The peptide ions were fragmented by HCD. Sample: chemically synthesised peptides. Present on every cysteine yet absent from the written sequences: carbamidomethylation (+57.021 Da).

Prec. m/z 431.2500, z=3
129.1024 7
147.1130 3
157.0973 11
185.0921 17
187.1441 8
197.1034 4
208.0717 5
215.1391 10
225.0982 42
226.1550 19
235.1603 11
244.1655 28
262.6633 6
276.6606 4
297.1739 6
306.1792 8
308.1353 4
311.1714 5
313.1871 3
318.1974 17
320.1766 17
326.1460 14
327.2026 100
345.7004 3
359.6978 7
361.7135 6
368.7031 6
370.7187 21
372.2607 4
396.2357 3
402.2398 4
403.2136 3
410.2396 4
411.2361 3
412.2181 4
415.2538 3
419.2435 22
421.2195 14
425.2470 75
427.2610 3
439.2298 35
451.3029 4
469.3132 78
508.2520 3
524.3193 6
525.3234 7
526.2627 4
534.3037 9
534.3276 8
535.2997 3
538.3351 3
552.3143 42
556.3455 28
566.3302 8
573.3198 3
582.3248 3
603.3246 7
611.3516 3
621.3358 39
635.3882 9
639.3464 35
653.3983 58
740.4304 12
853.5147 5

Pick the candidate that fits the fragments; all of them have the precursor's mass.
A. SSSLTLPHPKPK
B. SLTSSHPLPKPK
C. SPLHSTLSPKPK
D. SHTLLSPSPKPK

D; SHTLLSPSPKPK. How many b and y ions match? 7 for A, 7 for B, 10 for C and 23 for D.

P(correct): 99%
Marked peaks: 129.1024 [y1-H2O+], 147.1130 [y1+], 157.0973 [internal SP-CO], 185.0921 [internal SP], 187.1441 [internal TL-CO], 197.1034 [a2+], 215.1391 [internal TL], 225.0982 [b2+], 226.1550 [y2-H2O+], 235.1603 [y4++], 244.1655 [y2+], 276.6606 [b5++], 308.1353 [b3-H2O+], 311.1714 [b6-H2O++], 313.1871 [internal SPK], 318.1974 [y6-H2O++], 320.1766 [b6++], 326.1460 [b3+], 327.2026 [y6++], 359.6978 [b7-H2O++], 361.7135 [y7-H2O++], 368.7031 [b7++], 370.7187 [y7++], 372.2607 [y3+], 402.2398 [y11+++], 403.2136 [b8-H2O++], 410.2396 [internal PSPK], 411.2361 [a4+], 412.2181 [b8++], 415.2538 [internal TLLS], 421.2195 [b4-H2O+], 425.2470 [precursor-H2O+++], 427.2610 [y8++], 439.2298 [b4+], 451.3029 [y4-H2O+], 469.3132 [y4+], 524.3193 [a5+], 525.3234 [y10-H2O++], 534.3037 [b5-H2O+], 534.3276 [y10++], 538.3351 [y5-H2O+], 552.3143 [b5+], 556.3455 [y5+], 573.3198 [b11++], 611.3516 [a6+], 621.3358 [b6-H2O+], 635.3882 [y6-H2O+], 639.3464 [b6+], 653.3983 [y6+], 740.4304 [y7+], 853.5147 [y8+]